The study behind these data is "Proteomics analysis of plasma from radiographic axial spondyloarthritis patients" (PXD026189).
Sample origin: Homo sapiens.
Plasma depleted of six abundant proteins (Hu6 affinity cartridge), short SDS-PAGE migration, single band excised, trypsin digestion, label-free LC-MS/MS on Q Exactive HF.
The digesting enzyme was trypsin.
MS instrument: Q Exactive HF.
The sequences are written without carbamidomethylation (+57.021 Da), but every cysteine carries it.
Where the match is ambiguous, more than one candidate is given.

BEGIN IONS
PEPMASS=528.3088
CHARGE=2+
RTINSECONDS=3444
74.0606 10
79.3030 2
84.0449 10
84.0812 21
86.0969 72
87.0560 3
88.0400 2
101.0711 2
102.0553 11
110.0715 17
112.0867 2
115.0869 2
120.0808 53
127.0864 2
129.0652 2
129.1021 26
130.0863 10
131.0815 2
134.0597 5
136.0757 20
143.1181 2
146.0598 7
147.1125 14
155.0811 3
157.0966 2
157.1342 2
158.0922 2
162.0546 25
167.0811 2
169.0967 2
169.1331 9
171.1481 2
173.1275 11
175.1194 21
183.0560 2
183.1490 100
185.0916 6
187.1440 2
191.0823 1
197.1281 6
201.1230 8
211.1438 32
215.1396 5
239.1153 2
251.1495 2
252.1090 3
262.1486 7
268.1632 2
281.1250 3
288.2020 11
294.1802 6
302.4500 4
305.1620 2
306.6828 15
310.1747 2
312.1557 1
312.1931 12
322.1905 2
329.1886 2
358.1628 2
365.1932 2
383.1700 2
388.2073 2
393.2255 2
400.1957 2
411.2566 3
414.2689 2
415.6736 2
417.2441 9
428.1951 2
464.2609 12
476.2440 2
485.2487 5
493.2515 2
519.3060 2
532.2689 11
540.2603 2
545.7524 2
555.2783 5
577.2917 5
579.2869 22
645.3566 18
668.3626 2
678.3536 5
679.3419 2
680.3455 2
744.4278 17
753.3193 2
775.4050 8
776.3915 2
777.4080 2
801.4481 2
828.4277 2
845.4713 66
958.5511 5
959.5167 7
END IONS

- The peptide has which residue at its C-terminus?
  Arginine, written R.

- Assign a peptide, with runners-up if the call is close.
  PITVIDEIR, probability 99%

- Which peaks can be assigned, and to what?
  y(1) +R (175.1194) | y(2) +I (288.2020) | y(3) +E (417.2441) | y(4) +D (532.2689) | y(5) +I (645.3566) | y(6) +V (744.4278) | y(7) +T (845.4713) | y(8) +I (958.5511) | b(2) +PI (211.1438) | b(3) +T (312.1931) | b(4) +V (411.2566) | y(1)-NH3 (158.0922) | b(3)-H2O (294.1802) | a(2) (183.1490) | p-H2O²⁺ (519.3060) | internal-TV-CO (173.1275) | internal-IT-CO (187.1440) | internal-IT-H2O (197.1281) | internal-TV (201.1230) | internal-IT (215.1396) | internal-IDE (358.1628) | imm. T (74.0606) | imm. E-H2O (84.0449) | imm. L/I (86.0969) | imm. D (88.0400) | imm. E (102.0553) | imm. R-NH3 (112.0867)